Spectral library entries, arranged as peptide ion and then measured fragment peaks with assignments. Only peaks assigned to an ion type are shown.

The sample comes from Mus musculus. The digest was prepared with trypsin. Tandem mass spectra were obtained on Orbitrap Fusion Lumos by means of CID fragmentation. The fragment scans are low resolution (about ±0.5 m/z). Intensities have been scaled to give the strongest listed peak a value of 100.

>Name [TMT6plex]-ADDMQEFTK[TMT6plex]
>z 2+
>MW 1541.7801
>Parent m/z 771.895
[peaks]
Masse 376.24, Int. 29 <y1+>
Masse 416.17, Int. 34 <b2+>
Masse 477.30, Int. 18 <y2+>
Masse 531.29, Int. 100 <b3+>
Masse 624.43, Int. 25 <y3+>
Masse 753.66, Int. 51 <y4+>
Masse 763.05, Int. 100 <precursor-H2O++>
Masse 881.44, Int. 17 <y5+>
Masse 919.39, Int. 24 <b6+>
Masse 1012.56, Int. 89 <y6+>
Masse 1013.52, Int. 18 <y6+ iso1>
Masse 1110.46, Int. 19 <y7-NH3+>
Masse 1127.62, Int. 39 <y7+>
Masse 1167.53, Int. 17 <b8+>
Masse 1242.63, Int. 17 <y8+>
Chance of being right: 99%

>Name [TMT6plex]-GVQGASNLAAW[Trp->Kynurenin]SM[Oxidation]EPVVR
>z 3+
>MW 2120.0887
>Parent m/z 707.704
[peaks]
Masse 470.29, Int. 40 <y4+>
Masse 478.88, Int. 82 <b8++>
Masse 514.40, Int. 67 <b9++ or b3+>
Masse 549.86, Int. 25 <b10++>
Masse 599.33, Int. 17 <y5+>
Masse 642.45, Int. 14 <b5+>
Masse 679.60, Int. 16 <b12-H2O++>
Masse 746.43, Int. 18 <y6+>
Masse 817.58, Int. 14 <b14-H2O++>
Masse 826.62, Int. 19 <b14++>
Masse 833.40, Int. 32 <y7+>
Masse 843.42, Int. 16 <b7+>
Masse 956.57, Int. 21 <b8+>
Masse 974.23, Int. 100 <b17++>
Masse 1023.53, Int. 21 <y8+>
Masse 1027.58, Int. 20 <b9+>
Masse 1094.55, Int. 22 <y9+>
Masse 1098.60, Int. 24 <b10+>
Chance of being right: 90%

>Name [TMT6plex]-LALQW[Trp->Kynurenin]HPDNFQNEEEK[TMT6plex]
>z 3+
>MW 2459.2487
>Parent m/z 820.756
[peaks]
Masse 376.25, Int. 27 <y1+>
Masse 505.34, Int. 27 <y2+>
Masse 598.01, Int. 57 <b8++>
Masse 634.44, Int. 37 <y3+>
Masse 654.77, Int. 31 <b9++>
Masse 655.54, Int. 56 <b4+>
Masse 728.75, Int. 50 <b10++>
Masse 731.30, Int. 28 <y10-H2O++ or y10-NH3++>
Masse 740.19, Int. 100 <y10++>
Masse 763.51, Int. 35 <y4+>
Masse 792.34, Int. 38 <b11++>
Masse 845.51, Int. 43 <b5+>
Masse 849.70, Int. 27 <b12++>
Masse 877.45, Int. 43 <y5+>
Masse 878.45, Int. 29 <y5+ iso1>
Masse 914.19, Int. 30 <b13++>
Masse 978.92, Int. 26 <b14++>
Masse 982.59, Int. 76 <b6+>
Masse 983.59, Int. 47 <b6+ iso1>
Masse 1005.53, Int. 27 <y6+>
Masse 1152.42, Int. 40 <y7+>
Masse 1478.70, Int. 30 <y10+>
Masse 1479.71, Int. 33 <y10+ iso1>
Chance of being right: 90%